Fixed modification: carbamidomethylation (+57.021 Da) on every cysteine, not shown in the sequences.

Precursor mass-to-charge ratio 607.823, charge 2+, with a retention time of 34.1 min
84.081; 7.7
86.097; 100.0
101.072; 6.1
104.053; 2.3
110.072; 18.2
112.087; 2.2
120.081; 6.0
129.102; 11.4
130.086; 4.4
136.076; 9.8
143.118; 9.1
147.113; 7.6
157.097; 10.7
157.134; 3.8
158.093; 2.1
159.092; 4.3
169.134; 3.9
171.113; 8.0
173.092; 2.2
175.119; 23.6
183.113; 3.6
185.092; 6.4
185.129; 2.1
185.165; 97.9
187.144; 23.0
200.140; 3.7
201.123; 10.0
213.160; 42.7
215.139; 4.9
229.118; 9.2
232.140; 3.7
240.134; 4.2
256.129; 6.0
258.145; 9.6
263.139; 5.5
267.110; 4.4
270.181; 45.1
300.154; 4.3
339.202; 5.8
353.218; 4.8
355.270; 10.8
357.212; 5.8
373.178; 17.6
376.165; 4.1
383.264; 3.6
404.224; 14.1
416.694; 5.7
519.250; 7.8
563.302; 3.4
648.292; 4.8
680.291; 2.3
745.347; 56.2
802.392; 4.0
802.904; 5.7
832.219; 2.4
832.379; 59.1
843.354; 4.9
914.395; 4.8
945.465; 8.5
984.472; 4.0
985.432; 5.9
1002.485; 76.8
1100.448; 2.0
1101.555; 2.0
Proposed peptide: LVGLSPEDQTR, 0.99
Calculated monoisotopic mass: 1213.6303 Da
Matched intensity: 78%
Cleavages seen: 9 of 10
Source protein: Lantibiotic modification protein (MXAN_2857, Q1D8F5)
Species: Myxococcus xanthus
Observed mass: 1213.631 Da
Explained peaks:
| m/z | ion |
|---|---|
| 175.119 | y1 |
| 404.224 | y3 |
| 519.250 | y4 |
| 648.292 | y5 |
| 745.347 | y6 |
| 373.178 | y6 2+ |
| 832.379 | y7 |
| 416.694 | y7 2+ |
| 945.465 | y8 |
| 1002.485 | y9 |
| 1101.555 | y10 |
| 213.160 | b2 |
| 270.181 | b3 |
| 383.264 | b4 |
| 158.093 | y1-NH3 |
| 984.472 | y9-H2O |
| 185.165 | a2 |
| 355.270 | a4 |
| 129.102 | internal VG-CO |
| 143.118 | internal GL-CO |
| 157.097 | internal VG |
| 171.113 | internal GL |
| 183.113 | internal LS-H2O |
| 185.092 | internal SP |
| 201.123 | internal LS |
| 240.134 | internal GLS-H2O |
| 258.145 | internal GLS |
| 357.212 | internal VGLS |
| 86.097 | L/I immonium |
| 101.072 | Q immonium |
| 112.087 | R-NH3 immonium |

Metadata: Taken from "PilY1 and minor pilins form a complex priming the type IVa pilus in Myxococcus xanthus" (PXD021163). The biological source of the sample is Myxococcus xanthus DK 1622. Proteins were cut into peptides with trypsin. MS used: Q Exactive.